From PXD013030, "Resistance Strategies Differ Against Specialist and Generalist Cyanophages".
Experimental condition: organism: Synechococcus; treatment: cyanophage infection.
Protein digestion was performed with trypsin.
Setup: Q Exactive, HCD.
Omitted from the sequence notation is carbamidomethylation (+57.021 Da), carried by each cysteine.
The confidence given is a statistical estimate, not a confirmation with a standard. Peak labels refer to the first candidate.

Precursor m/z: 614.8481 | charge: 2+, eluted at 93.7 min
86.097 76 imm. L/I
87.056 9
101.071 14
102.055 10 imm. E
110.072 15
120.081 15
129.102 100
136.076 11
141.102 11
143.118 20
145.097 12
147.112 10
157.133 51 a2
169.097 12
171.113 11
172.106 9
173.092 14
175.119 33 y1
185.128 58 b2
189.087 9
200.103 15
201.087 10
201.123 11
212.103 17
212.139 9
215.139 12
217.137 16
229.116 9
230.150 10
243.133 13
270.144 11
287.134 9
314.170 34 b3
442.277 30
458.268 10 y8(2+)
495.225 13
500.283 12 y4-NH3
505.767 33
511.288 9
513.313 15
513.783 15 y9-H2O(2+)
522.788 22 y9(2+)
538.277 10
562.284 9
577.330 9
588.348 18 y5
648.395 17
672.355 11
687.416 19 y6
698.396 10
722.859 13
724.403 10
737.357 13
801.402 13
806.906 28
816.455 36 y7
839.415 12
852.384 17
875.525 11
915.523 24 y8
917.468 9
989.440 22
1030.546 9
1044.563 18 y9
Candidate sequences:
#1 ALEVEVADKVR (0.99)
Mods: none
Formula: C53H93N15O18
Calculated mass: 1227.6823 Da
Precursor mass error: -0.5 ppm
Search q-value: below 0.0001
Precursor neutral mass: 1227.682 Da